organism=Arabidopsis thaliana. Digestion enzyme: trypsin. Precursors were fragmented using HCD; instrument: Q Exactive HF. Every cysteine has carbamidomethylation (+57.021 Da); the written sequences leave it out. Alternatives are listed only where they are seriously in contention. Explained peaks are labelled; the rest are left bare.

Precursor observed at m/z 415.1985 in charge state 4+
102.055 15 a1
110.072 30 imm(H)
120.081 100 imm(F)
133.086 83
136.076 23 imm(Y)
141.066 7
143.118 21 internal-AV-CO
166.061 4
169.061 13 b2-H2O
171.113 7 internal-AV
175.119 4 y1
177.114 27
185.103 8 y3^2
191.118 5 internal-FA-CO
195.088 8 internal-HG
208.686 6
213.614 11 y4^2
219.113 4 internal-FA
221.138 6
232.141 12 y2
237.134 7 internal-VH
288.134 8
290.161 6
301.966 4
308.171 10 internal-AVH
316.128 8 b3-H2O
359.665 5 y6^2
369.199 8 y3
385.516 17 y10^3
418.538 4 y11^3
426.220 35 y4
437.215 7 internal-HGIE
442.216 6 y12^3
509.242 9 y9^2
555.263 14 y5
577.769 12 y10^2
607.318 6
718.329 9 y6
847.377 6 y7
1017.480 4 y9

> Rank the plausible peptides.
EGFAVHGIEYEGHGR (very strong)

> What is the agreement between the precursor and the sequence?
Taking 415.1984 as the calculated m/z, the error equals +0.3 ppm.

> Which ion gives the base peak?
m/z 120.081, ion imm(F), the immonium ion of phenylalanine.

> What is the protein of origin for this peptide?
(thale cress) hypothetical protein (AT9943_LOCUS13678, A0A7G2ERJ0), residues 354 to 368 (other genes whose proteins hold it: 4).